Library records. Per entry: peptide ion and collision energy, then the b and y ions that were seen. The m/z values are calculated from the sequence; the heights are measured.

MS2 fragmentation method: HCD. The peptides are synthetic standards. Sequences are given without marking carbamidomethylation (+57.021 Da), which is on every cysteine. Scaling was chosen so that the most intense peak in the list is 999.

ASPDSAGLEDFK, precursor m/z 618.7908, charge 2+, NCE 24
<peaks>
picco 147.1128 int. 6 <y1>
picco 159.0764 int. 30 <b2>
picco 294.1812 int. 42 <y2>
picco 371.1561 int. 10 <b4>
picco 409.2082 int. 8 <y3>
picco 458.1881 int. 5 <b5>
picco 491.2298 int. 1 <y9++>
picco 529.2253 int. 8 <b6>
picco 538.2507 int. 14 <y4>
picco 539.7562 int. 999 <y10++>
picco 583.2722 int. 44 <y11++>
picco 586.2467 int. 1 <b7>
picco 651.3348 int. 7 <y5>
picco 699.3308 int. 3 <b8>
picco 708.3563 int. 46 <y6>
picco 779.3934 int. 23 <y7>
picco 828.3734 int. 1 <b9>
picco 866.4254 int. 47 <y8>
picco 943.4003 int. 3 <b10>
picco 981.4524 int. 31 <y9>
picco 1078.5051 int. 64 <y10>
picco 1090.4688 int. 1 <b11>
picco 1165.5371 int. 1 <y11>
</peaks>

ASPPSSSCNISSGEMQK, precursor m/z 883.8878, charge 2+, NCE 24
<peaks>
picco 147.1128 int. 5 <y1>
picco 159.0764 int. 2 <b2>
picco 256.1292 int. 2 <b3>
picco 275.1714 int. 4 <y2>
picco 353.1819 int. 2 <b4>
picco 406.2119 int. 7 <y3>
picco 440.2140 int. 2 <b5>
picco 440.2157 int. 2 <y8++>
picco 527.2460 int. 3 <b6>
picco 535.2545 int. 1 <y4>
picco 592.2759 int. 6 <y5>
picco 614.2780 int. 2 <b7>
picco 679.3079 int. 7 <y6>
picco 707.8005 int. 1 <y13++>
picco 756.3268 int. 18 <y14++>
picco 766.3400 int. 21 <y7>
picco 774.3087 int. 2 <b8>
picco 804.8533 int. 999 <y15++>
picco 848.3693 int. 18 <y16++>
picco 879.4241 int. 4 <y8>
picco 888.3516 int. 1 <b9>
picco 993.4670 int. 4 <y9>
picco 1001.4357 int. 8 <b10>
picco 1088.4677 int. 2 <b11>
picco 1153.4977 int. 6 <y10>
picco 1175.4998 int. 1 <b12>
picco 1232.5212 int. 1 <b13>
picco 1240.5297 int. 9 <y11>
picco 1327.5616 int. 11 <y12>
picco 1361.5638 int. 2 <b14>
picco 1414.5938 int. 7 <y13>
picco 1511.6465 int. 31 <y14>
picco 1608.6992 int. 4 <y15>
picco 1620.6628 int. 2 <b16>
</peaks>

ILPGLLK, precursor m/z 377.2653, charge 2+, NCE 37
<peaks>
picco 147.1128 int. 741 <y1>
picco 227.1754 int. 262 <b2>
picco 260.1969 int. 999 <y2>
picco 264.1812 int. 262 <y5++>
picco 373.2809 int. 208 <y3>
picco 381.2496 int. 469 <b4>
picco 430.3024 int. 653 <y4>
picco 494.3337 int. 15 <b5>
picco 527.3552 int. 990 <y5>
picco 640.4392 int. 48 <y6>
</peaks>

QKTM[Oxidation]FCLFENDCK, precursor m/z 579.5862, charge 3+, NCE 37
<peaks>
picco 147.1128 int. 174 <y1>
picco 257.1608 int. 21 <b2>
picco 307.1435 int. 999 <y2>
picco 326.6598 int. 84 <b5++>
picco 358.2085 int. 15 <b3>
picco 406.6658 int. 15 <y6++>
picco 406.6751 int. 15 <b6++>
picco 422.1704 int. 236 <y3>
picco 505.2439 int. 23 <b4>
picco 536.2133 int. 467 <y4>
picco 652.3123 int. 126 <b5>
picco 665.2559 int. 601 <y5>
picco 812.3243 int. 708 <y6>
picco 925.4084 int. 243 <y7>
picco 925.4270 int. 243 <b7>
picco 1085.4391 int. 17 <y8>
</peaks>

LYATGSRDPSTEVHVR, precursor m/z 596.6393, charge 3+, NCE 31
<peaks>
picco 175.1190 int. 85 <y1>
picco 274.1874 int. 12 <y2>
picco 277.1547 int. 142 <b2>
picco 348.1918 int. 30 <b3>
picco 411.2463 int. 18 <y3>
picco 462.7485 int. 14 <y8++>
picco 510.3147 int. 42 <y4>
picco 575.2804 int. 38 <b11++>
picco 639.3573 int. 16 <y5>
picco 641.8286 int. 28 <y11++>
picco 670.3393 int. 180 <y12++>
picco 720.8631 int. 315 <y13++>
picco 740.4050 int. 22 <y6>
picco 756.3817 int. 999 <y14++>
picco 757.8654 int. 14 <b14++>
picco 837.9133 int. 238 <y15++>
picco 864.4210 int. 19 <b8>
picco 924.4897 int. 64 <y8>
</peaks>

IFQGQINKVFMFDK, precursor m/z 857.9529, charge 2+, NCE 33
<peaks>
picco 147.1128 int. 549 <y1>
picco 261.1598 int. 550 <b2>
picco 262.1397 int. 950 <y2>
picco 389.2183 int. 268 <b3>
picco 409.2082 int. 864 <y3>
picco 446.2398 int. 183 <b4>
picco 540.2487 int. 681 <y4>
picco 574.2984 int. 292 <b5>
picco 635.3367 int. 55 <y10++>
picco 663.8474 int. 329 <y11++>
picco 687.3171 int. 843 <y5>
picco 727.8766 int. 557 <y12++>
picco 786.3855 int. 442 <y6>
picco 801.4109 int. 910 <y13++>
picco 801.4254 int. 910 <b7>
picco 914.4804 int. 291 <y7>
picco 929.5203 int. 80 <b8>
picco 1028.5233 int. 822 <y8>
picco 1141.6074 int. 550 <y9>
picco 1175.6571 int. 219 <b10>
picco 1269.6660 int. 125 <y10>
picco 1306.6976 int. 101 <b11>
picco 1326.6875 int. 999 <y11>
picco 1454.7461 int. 232 <y12>
</peaks>

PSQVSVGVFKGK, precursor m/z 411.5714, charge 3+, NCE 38
<peaks>
picco 147.1128 int. 578 <y1>
picco 185.0921 int. 280 <b2>
picco 204.1343 int. 894 <y2>
picco 240.1525 int. 65 <y4++>
picco 313.1506 int. 999 <b3>
picco 332.2292 int. 761 <y3>
picco 411.2476 int. 82 <y8++>
picco 479.2976 int. 923 <y4>
picco 499.2511 int. 333 <b5>
picco 578.3661 int. 100 <y5>
picco 635.3875 int. 813 <y6>
picco 734.4559 int. 91 <y7>
picco 821.4880 int. 180 <y8>
</peaks>